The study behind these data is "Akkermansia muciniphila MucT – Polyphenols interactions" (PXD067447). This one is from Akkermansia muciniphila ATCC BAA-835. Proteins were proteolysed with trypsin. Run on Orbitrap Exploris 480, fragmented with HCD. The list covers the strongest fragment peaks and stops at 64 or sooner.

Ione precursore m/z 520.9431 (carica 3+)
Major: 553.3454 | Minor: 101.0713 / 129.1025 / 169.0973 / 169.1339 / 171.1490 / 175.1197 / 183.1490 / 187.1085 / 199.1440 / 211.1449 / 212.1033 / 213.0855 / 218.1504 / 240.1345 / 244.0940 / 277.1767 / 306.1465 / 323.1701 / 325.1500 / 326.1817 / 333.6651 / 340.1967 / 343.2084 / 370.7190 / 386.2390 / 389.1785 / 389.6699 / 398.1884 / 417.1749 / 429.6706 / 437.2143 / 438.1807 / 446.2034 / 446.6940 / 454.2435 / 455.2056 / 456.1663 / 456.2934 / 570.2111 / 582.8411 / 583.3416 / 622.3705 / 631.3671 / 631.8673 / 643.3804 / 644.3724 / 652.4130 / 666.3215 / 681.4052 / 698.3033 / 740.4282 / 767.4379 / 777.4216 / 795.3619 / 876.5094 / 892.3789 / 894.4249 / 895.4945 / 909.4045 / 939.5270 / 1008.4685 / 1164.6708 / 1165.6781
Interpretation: NPKNPDQDVPIPAR
How sure: 99%
Mods: none
Formula: C67H109N21O22
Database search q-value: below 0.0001
From protein: Histone family protein DNA-binding protein (Amuc_0281, B2UMR7)
Residues: 66-79
Observed mass: 1559.807 Da
Order not fixed by the main ion series: N1-P2, P5-D6, P12-A13
Matched peaks: y5 553.3454, y3 343.2084, b8 909.4045, b8²⁺ 455.2056, y5²⁺ 277.1767, b4 454.2435, y3-NH3 326.1817, int(PI-CO) 183.1490, y6 652.4130, b6 666.3215, b8-NH3²⁺ 446.6940, y1 175.1197, int(PI) 211.1449, b3 340.1967, y7 767.4379, b4-NH3 437.2143, b8-NH3 892.3789, y4 456.2934, imm Q 101.0713, b3-NH3 323.1701, b6²⁺ 333.6651, int(PA) 169.0973, int(DQ) 244.0940, b8-H2O²⁺ 446.2034, b6-NH3²⁺ 325.1500, b2 212.1033, y8 895.4945, int(PD) 213.0855, b7-NH3²⁺ 389.1785, b9 1008.4685
Looks chimeric with: VVVPPKGAAPSAVPAAK/3 at m/z 520.31, with b2 199.1440, y2 218.1504, y4 386.2390, y7 643.3804, y8 740.4282, y11 939.5270, y13 1164.6708